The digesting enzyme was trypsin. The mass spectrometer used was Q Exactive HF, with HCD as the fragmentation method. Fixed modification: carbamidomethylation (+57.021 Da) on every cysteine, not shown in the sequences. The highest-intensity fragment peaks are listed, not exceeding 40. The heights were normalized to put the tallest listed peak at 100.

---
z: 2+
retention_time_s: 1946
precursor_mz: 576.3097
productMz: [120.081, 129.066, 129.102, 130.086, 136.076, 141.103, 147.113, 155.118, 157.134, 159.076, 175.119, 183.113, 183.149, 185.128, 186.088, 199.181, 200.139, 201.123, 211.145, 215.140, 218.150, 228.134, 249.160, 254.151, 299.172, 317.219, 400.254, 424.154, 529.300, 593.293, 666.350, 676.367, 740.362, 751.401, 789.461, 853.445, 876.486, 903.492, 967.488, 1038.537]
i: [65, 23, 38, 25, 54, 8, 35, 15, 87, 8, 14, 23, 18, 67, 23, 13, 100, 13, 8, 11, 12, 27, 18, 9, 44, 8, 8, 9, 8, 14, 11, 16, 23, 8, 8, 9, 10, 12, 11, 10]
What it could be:
1) IANLFEM(+15.99)VAK, probability 99%
Modifications: oxidation on M7 | Formula: C52H86N12O15S | Monoisotopic mass: 1150.6056 Da | Bond coverage: 8 of 9 | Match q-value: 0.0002 | Neutral mass: 1150.605 Da | Residues whose order the peaks leave open: E6-M7
Annotated peaks:
Imm-F 120.081
y1-H2O 129.102
y1-NH3 130.086
y1 147.113
a2 157.134
b2 185.128
int AN 186.088
y2-H2O 200.139
y2-NH3 201.123
y2 218.150
int NL 228.134
b3 299.172
y3 317.219
y4-CH4SO 400.254
int FEM(+15.99) 424.154
y5-CH4SO 529.300
y5 593.293
y6-CH4SO 676.367
y6 740.362
y7 853.445
y8-CH4SO 903.492
y8 967.488
y9 1038.537